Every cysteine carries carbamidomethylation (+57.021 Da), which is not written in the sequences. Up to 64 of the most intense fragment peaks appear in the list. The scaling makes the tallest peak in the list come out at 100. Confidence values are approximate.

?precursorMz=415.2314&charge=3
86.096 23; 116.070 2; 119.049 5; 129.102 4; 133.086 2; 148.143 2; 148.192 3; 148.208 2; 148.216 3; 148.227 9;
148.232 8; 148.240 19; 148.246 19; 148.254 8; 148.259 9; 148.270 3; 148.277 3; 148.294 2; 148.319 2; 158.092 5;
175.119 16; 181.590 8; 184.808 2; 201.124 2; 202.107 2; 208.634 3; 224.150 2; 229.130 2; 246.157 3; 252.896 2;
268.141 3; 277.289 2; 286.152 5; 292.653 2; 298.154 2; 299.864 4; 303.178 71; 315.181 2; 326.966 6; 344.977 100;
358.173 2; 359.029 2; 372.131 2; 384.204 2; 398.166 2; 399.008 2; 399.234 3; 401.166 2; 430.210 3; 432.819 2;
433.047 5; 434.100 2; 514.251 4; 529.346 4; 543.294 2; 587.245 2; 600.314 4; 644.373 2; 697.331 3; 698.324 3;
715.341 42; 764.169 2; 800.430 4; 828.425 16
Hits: {"KWDLGDIIGAR": 0.60, "KWDLGDILGAR": 0.40}
Mass alone cannot separate the I and L versions.
Neutral mass: 1242.672 Da
Peak assignments for the leading candidate:
* 303.178 = y3
* 715.341 = b6
* 86.096 = L/I immonium
* 175.119 = y1
* 828.425 = b7
* 158.092 = b2^2
* 286.152 = y3-NH3
* 800.430 = a7
* 600.314 = b5
* 529.346 = y5
* 399.234 = y4-NH3
* 430.210 = b3
* 246.157 = y2
* 697.331 = b6-H2O
* 208.634 = y4^2
* 644.373 = y6
* 298.154 = b2-NH3
* 543.294 = b4
* 401.166 = internal-DLGD
* 229.130 = y2-NH3
* 315.181 = b2
* 358.173 = b6^2

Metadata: For digestion, trypsin was used. Acquisition was done on Orbitrap Eclipse.